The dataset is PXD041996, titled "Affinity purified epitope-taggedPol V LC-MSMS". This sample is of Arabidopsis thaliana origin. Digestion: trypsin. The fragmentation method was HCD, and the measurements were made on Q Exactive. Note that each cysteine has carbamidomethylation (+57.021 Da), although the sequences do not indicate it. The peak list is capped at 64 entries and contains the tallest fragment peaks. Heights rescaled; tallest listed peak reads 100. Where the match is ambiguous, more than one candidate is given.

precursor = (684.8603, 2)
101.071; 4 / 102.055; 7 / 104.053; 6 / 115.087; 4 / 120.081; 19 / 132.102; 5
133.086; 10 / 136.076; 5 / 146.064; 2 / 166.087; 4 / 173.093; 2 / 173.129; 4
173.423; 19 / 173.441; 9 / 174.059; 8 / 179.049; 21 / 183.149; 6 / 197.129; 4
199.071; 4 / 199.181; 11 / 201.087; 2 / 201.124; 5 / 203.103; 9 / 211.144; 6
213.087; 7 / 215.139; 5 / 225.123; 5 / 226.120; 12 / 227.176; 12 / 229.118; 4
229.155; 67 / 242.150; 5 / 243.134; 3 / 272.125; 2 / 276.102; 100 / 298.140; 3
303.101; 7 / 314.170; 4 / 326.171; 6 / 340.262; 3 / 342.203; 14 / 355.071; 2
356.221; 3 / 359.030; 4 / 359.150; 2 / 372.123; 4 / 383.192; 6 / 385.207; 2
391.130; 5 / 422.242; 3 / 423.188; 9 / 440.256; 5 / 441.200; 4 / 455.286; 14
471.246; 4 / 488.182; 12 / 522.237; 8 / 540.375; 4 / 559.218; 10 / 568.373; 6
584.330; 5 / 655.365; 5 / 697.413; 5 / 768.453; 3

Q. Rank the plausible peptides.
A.
#1 LLLDLLEAPDPC 99%

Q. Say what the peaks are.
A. y1 = 179.049, y2 = 276.102, y3 = 391.130, y4 = 488.182, y5 = 559.218, b2 = 227.176, b3 = 340.262, b4 = 455.286, b5 = 568.373, a2 = 199.181, a5 = 540.375, internal EAP = 298.140, internal LEA = 314.170, internal LLD = 342.203, internal LLE = 356.221, internal DLLE = 471.246, imm E = 102.055

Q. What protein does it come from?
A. Sucrose synthase 4 (SUS4, Q9LXL5), residues 255 to 266; the same sequence is also encoded elsewhere (other genes: 9).

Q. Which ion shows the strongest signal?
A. The ion observed at m/z 276.102 is y2. It represents the last 2 residues (PC), charge 1+.

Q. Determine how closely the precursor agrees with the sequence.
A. The expected m/z is 684.8576, making the error +3.9 ppm.